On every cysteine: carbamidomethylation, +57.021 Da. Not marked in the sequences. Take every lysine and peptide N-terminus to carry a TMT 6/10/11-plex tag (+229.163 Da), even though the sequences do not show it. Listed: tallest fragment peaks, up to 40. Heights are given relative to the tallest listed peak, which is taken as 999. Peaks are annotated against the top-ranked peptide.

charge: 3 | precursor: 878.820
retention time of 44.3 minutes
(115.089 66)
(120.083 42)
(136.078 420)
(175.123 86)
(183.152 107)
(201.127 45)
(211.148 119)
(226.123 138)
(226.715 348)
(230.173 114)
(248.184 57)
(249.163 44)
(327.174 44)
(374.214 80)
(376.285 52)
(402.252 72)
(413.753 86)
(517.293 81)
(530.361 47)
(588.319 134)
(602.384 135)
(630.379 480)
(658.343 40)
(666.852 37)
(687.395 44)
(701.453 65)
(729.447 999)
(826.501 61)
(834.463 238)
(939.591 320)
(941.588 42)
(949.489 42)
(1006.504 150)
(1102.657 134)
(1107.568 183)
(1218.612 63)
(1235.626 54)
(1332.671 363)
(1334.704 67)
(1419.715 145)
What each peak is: 175.123 is y1; 402.252 is y3; 588.319 is y5; 687.395 is y6; 834.463 is y7; 949.489 is y8; 1006.504 is y9; 1107.568 is y10; 1235.626 is y11; 1332.671 is y12; 666.852 is y12(2+); 1419.715 is y13; 517.293 is b3; 630.379 is b4; 729.447 is b5; 826.501 is b6; 939.591 is b7; 1102.657 is b8; 1218.612 is y11-NH3; 658.343 is y12-NH3(2+); 602.384 is a4; 701.453 is a5; 183.152 is internal PI-CO; 201.127 is internal IS; 211.148 is internal PI; 226.123 is internal PQ; 327.174 is internal PQT; 374.214 is internal PIY; 120.083 is Imm-F; 136.078 is Imm-Y; 230.173 is tag ion
Likeliest peptide: TEGLVPIYISPQTGDFVGENIR
Conf.: 99%
Monoisotopic mass: 2633.3904 Da
Intensity explained: 86%
Cleavages seen: 17 of 21

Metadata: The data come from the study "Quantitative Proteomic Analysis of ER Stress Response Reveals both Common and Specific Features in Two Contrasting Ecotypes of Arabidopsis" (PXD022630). organism=Arabidopsis thaliana. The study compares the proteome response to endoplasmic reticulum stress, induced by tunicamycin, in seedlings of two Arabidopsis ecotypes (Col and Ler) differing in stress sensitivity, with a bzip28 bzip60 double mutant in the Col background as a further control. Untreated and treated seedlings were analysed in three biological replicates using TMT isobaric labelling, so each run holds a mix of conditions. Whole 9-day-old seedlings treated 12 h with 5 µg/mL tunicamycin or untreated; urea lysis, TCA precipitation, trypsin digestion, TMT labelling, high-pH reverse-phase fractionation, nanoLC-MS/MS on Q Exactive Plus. Proteolysis was carried out with trypsin. The fragments were produced by HCD.